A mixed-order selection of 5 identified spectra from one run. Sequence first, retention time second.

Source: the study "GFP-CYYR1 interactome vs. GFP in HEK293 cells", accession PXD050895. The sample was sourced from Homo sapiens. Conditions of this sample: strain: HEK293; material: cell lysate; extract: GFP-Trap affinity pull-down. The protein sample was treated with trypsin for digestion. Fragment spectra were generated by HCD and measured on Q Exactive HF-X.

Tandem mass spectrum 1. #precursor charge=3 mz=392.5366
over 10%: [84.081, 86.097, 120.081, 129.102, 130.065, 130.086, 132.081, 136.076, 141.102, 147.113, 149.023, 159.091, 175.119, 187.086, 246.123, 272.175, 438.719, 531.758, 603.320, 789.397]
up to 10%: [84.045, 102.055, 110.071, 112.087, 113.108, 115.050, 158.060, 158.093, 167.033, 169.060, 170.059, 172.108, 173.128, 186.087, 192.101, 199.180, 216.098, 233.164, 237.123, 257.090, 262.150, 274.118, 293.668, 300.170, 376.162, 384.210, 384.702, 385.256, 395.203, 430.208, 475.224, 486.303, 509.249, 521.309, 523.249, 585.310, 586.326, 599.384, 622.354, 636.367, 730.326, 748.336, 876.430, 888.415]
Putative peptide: LWSWGRNEK (confident)
Interpreted peaks: {"imm(E-H2O)": 84.045, "imm(K-NH3)": 84.081, "imm(L/I)": 86.097, "imm(E)": 102.055, "imm(R-NH3)": 112.087, "y1-H2O": 129.102, "y1-NH3": 130.086, "y1": 147.113, "imm(W)": 159.091, "y3-NH3^2+": 187.086, "internal WS-CO": 246.123, "a2": 272.175, "internal WS": 274.118, "b2": 300.170, "b6-H2O^2+": 384.702, "y6^2+": 395.203, "y7-NH3^2+": 430.208, "y7^2+": 438.719, "y8-NH3^2+": 523.249, "y8^2+": 531.758, "y5-H2O": 585.310, "y5": 603.320, "y6": 789.397, "y7": 876.430}
Retention time: 36.9 min

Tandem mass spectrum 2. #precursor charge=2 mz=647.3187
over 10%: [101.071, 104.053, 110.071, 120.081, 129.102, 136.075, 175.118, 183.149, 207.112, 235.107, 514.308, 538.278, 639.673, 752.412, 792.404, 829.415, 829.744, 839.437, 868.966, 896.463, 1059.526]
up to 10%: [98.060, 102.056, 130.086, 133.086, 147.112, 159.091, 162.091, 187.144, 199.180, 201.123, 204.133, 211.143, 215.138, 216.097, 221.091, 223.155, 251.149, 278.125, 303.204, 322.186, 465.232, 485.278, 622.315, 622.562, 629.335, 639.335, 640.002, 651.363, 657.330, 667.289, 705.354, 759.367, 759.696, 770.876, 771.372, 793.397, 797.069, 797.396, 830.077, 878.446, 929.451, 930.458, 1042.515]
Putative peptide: SFYGSTLFLCR (confident)
Interpreted peaks: {"imm(F)": 120.081, "imm(Y)": 136.075, "y1": 175.118, "internal TL-CO": 187.144, "a2": 207.112, "internal TL": 215.138, "internal YG": 221.091, "b2": 235.107, "y2": 278.125, "y4": 538.278, "y5": 651.363, "y6": 752.412, "y7": 839.437, "y8-H2O": 878.446, "y8": 896.463, "y9": 1059.526}
Retention time: 75.8 min

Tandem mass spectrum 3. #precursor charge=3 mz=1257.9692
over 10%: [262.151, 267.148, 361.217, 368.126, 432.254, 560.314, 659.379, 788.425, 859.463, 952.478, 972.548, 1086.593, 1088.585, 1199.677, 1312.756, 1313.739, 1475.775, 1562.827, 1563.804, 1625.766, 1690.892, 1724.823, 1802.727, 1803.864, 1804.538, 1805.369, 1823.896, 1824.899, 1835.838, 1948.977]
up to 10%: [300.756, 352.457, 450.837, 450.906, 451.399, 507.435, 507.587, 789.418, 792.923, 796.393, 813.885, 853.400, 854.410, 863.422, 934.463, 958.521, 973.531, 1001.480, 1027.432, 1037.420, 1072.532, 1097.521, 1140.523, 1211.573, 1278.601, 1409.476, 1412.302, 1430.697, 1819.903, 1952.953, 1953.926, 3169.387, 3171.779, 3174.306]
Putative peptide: FFTGSLAEVEKSNSQVVEEQSYLLNIAEVQAVSR (confident)
Interpreted peaks: {"y2": 262.151, "a2": 267.148, "y3": 361.217, "y4": 432.254, "y5": 560.314, "y6": 659.379, "y7": 788.425, "b8": 853.400, "b16-NH3^2+": 854.410, "y8": 859.463, "b9-H2O": 934.463, "b9": 952.478, "y9": 972.548, "y10": 1086.593, "b21-NH3^2+": 1140.523, "y11": 1199.677, "b23-NH3^2+": 1278.601, "y12": 1312.756, "y14": 1562.827, "b15": 1625.766, "y15": 1690.892, "b16": 1724.823, "b17": 1823.896, "b17 iso1": 1824.899, "y17": 1948.977, "b18": 1952.953}
Retention time: 92.9 min

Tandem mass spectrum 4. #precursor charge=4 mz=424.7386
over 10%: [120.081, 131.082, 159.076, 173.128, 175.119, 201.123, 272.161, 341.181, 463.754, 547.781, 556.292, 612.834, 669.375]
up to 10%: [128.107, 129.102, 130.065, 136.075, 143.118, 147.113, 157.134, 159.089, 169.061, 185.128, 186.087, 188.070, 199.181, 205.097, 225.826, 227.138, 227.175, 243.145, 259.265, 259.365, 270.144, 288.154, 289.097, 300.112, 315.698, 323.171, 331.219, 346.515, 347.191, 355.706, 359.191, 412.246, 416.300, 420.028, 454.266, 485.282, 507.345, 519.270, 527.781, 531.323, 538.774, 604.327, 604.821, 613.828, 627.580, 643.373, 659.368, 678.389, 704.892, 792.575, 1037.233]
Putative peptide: SLSALIGQCIHIERR (confident)
Interpreted peaks: {"internal SA-CO": 131.082, "internal AL-CO": 157.134, "internal SA": 159.076, "a2": 173.128, "y1": 175.119, "internal AL": 185.128, "internal GQ": 186.087, "internal LI-CO": 199.181, "b2": 201.123, "internal LI": 227.175, "b3-H2O": 270.144, "internal LSA": 272.161, "b3": 288.154, "internal GQC": 289.097, "y2": 331.219, "b4-H2O": 341.181, "y5-NH3^2+": 347.191, "y5^2+": 355.706, "b4": 359.191, "y6^2+": 412.246, "b5-H2O": 454.266, "y7^2+": 463.754, "y8-NH3^2+": 519.270, "y8^2+": 527.781, "y9-NH3^2+": 547.781, "y9^2+": 556.292, "y10^2+": 612.834, "y11^2+": 669.375, "y12^2+": 704.892}
Retention time: 64.0 min

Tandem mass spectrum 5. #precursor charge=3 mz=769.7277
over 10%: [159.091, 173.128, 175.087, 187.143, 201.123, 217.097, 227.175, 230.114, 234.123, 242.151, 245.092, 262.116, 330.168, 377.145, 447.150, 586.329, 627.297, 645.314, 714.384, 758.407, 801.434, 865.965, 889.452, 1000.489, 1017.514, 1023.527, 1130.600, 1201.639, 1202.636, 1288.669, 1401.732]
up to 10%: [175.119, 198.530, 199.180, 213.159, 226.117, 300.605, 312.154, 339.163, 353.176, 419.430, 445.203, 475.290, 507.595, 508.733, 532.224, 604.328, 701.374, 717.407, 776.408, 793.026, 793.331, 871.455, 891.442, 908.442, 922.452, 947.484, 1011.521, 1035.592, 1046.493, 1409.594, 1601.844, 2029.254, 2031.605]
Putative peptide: NFDSLESLISAIQGDIEEAKK (confident)
Interpreted peaks: {"internal SL-CO": 173.128, "internal LI-CO": 199.180, "internal SL": 201.123, "internal LI": 227.175, "a2": 234.123, "b2-NH3": 245.092, "b2": 262.116, "b3": 377.145, "b4-NH3": 447.150, "y4": 475.290, "y5-H2O": 586.329, "y5": 604.328, "y13^2+": 701.374, "y6": 717.407, "b7": 793.331, "y15^2+": 801.434, "y16^2+": 865.965, "y8-H2O": 871.455, "y8": 889.452, "y9-NH3": 1000.489, "y9": 1017.514, "y19^2+": 1023.527, "y10": 1130.600, "y11": 1201.639, "y11 iso1": 1202.636, "y12": 1288.669, "y13": 1401.732, "y15": 1601.844}
Retention time: 104.9 min